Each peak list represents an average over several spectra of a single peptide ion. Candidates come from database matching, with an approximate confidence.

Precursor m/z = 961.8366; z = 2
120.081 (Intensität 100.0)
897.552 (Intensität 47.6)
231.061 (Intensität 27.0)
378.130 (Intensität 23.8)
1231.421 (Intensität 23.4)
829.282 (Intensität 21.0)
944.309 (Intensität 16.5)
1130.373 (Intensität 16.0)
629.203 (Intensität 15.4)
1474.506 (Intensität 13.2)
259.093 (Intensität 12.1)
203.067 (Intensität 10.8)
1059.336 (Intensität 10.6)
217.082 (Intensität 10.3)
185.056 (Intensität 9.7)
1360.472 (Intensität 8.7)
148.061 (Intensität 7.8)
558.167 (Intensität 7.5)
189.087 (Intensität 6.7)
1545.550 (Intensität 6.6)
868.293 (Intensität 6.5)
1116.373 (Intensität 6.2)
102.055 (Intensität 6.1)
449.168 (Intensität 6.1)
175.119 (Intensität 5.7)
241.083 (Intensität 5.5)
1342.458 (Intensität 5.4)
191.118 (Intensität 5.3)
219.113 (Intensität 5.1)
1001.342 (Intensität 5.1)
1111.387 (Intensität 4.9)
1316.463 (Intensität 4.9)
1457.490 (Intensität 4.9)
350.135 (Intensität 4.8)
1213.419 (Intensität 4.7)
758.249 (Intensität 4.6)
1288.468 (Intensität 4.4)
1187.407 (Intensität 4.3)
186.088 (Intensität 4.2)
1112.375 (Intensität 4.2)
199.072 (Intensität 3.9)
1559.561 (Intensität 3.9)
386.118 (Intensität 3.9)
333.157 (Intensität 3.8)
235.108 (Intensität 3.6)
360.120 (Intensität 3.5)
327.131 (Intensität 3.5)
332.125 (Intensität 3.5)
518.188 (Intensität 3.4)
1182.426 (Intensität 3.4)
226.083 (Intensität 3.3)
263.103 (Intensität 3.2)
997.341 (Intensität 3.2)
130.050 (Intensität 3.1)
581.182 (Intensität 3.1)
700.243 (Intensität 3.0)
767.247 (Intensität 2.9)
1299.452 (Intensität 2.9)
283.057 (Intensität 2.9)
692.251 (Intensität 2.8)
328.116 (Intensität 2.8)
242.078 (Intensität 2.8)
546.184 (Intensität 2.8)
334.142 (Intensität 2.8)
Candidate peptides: {"DDFANETADDAEAGDSEE and a sodium ion in place of a proton (+21.982 Da), position not fixed by the fragments": 0.99}
Protein match: Small ribosomal subunit protein bS6 (rpsF, P02358)
Location: 114-131
Identified fragments:
102.055 → immonium E
120.081 → immonium F
130.050 → y1-H2O
148.061 → y1
186.088 → int. AN
191.118 → int. FA-CO
203.067 → a2
219.113 → int. FA
231.061 → b2
235.108 → int. DF-CO
263.103 → int. DF
333.157 → int. FAN
334.142 → int. DFA
350.135 → a3
360.120 → b3-H2O
378.130 → b3
386.118 → y3
449.168 → b4
546.184 → b5-NH3
558.167 → y5
629.203 → y6
692.251 → b6
758.249 → y7
829.282 → y8
944.309 → y9
1059.336 → y10
1130.373 → y11
1213.419 → y12-H2O
1231.421 → y12
1342.458 → y13-H2O
1360.472 → y13
1457.490 → y14-NH3
1474.506 → y14
1545.550 → y15

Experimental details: The sample was obtained from Escherichia coli. Peptide fragmentation: HCD.